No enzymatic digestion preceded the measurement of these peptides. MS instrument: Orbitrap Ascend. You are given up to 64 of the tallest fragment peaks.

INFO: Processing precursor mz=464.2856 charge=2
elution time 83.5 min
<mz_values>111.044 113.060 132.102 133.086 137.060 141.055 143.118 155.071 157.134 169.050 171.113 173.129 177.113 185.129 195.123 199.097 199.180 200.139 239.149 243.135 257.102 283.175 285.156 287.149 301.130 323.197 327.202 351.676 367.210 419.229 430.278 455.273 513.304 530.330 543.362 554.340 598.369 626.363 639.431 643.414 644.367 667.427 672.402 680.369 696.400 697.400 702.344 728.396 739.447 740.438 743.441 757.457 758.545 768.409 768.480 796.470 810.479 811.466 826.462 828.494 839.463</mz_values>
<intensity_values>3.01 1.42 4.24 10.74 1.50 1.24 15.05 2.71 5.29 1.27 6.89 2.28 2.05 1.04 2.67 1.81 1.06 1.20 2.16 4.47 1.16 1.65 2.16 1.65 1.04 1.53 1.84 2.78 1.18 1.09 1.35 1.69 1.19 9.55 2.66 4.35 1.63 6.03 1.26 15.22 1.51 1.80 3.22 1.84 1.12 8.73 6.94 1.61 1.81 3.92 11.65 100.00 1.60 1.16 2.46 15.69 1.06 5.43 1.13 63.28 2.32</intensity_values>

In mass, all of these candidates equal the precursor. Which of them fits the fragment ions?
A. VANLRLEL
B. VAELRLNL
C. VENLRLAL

Pick A, VANLRLEL. Matches (b and y ions) = 10 for A, 5 for B and 3 for C.

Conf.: 99%
Interpreted peaks: y1 (132.102) | a2 (143.118) | b2 (171.113) | y2-H2O (243.135) | b3 (285.156) | ANLR internal (455.273) | y4-NH3 (513.304) | y4 (530.330) | b5 (554.340) | a6 (639.431) | y5 (643.414) | b6 (667.427) | y6-H2O (739.447) | y6-NH3 (740.438) | y6 (757.457) | b7 (796.470) | y7-H2O (810.479) | y7-NH3 (811.466) | y7 (828.494)